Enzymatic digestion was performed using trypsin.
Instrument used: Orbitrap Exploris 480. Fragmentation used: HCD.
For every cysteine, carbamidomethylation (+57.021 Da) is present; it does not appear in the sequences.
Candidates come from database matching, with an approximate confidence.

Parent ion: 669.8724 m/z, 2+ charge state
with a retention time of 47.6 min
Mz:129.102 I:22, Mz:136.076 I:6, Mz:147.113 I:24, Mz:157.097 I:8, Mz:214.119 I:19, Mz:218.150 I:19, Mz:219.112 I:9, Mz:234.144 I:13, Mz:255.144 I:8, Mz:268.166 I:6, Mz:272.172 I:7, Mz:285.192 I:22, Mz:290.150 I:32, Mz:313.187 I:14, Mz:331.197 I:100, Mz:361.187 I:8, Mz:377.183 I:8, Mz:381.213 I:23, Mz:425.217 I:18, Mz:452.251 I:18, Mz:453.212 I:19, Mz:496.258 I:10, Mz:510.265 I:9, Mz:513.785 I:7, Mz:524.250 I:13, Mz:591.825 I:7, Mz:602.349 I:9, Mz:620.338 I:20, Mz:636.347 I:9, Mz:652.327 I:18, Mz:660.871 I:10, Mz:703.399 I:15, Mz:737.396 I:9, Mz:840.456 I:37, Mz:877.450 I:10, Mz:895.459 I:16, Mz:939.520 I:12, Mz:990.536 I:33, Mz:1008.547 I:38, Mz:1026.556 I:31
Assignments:
147.113,y1 +K
234.144,y2 +S
331.197,y3 +P
602.349,y6 +GTI
703.399,y7 +T
840.456,y8 +H
939.520,y9 +V
1026.556,y10 +S
513.785,y10++
591.825,y12++ +GV
620.338,y13++ +G
157.097,b2 +VG
214.119,b3 +G
313.187,b4 +V
636.347,b7 +SVH
737.396,b8 +T
895.459,b10 +GT
1008.547,b11 +I
877.450,b10-H2O
990.536,b11-H2O
129.102,a2
285.192,a4
660.871,p-H2O++
425.217,int SVHT
Rank 1: VGGVSVHTGTIPSK (prob. 0.99)
Mods: none
Calculated monoisotopic mass: 1337.7303 Da
Explained intensity: 70%
Cleavages seen: 12 of 13
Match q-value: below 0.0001
Neutral mass: 1337.730 Da
Order not fixed by the main ion series: G9-T10